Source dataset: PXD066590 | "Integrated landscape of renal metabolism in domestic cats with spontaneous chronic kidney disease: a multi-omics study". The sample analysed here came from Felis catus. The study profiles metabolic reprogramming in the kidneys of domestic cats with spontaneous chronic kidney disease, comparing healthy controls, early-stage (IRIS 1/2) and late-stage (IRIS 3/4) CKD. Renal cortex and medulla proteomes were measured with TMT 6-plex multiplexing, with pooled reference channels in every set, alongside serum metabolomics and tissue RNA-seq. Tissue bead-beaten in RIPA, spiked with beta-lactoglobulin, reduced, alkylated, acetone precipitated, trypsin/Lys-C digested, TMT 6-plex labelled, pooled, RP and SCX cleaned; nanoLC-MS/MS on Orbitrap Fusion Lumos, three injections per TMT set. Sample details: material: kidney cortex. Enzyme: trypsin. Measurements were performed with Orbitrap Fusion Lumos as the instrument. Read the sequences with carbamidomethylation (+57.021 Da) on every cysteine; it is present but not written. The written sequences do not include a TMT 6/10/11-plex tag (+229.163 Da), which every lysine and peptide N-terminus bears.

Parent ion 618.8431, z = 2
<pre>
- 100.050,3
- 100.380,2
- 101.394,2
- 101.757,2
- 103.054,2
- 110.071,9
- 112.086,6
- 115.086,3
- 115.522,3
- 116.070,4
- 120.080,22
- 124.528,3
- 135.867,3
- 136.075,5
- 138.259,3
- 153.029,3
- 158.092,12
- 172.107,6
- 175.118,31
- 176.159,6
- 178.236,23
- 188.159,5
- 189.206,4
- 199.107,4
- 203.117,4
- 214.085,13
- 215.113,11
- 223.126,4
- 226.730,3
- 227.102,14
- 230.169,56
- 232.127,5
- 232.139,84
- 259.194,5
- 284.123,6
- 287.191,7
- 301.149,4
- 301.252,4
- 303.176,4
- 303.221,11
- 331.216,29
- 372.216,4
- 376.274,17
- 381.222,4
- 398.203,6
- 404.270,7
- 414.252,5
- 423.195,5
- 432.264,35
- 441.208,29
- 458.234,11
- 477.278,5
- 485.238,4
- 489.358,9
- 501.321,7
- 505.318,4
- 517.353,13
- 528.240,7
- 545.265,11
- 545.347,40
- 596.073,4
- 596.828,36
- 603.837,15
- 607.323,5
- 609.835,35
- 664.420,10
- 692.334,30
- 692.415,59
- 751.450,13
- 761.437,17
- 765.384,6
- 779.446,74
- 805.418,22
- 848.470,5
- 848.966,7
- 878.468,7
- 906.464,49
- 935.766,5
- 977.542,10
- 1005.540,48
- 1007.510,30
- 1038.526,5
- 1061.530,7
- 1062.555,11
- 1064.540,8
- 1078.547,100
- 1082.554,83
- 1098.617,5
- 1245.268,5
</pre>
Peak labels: immonium R-NH3 112.086 | immonium F 120.080 | y1-NH3 158.092 | y1 175.118 | int. PE-CO 199.107 | y2-NH3 215.113 | int. PE 227.102 | whole tag 230.169 | y2 232.139 | int. PEG 284.123 | a1 303.221 | b1 331.216 | a2 404.270 | b2-H2O 414.252 | b2 432.264 | y4-NH3 441.208 | y4 458.234 | a3 517.353 | y5-NH3 528.240 | y5 545.265 | b3 545.347 | precursor-H2O(2+) 609.835 | a4 664.420 | y6 692.334 | b4 692.415 | a5 751.450 | b5-H2O 761.437 | b5 779.446 | y7 805.418 | y8 906.464 | a7 977.542 | b7 1005.540 | b8 1062.555
Top hit: TTIFSPEGR [firm, 99%]
Modifications: only the fixed ones
Molecular formula: C52[13C]4H90N13[15N]O17
Backbone bonds with an ion: 7 of 8
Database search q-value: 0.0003
From protein: Proteasome subunit alpha type (PSMA4, A0ABI7XE94)
Position in protein: 9-17
Organism: Felis catus
Residues the ladder does not order: P6-E7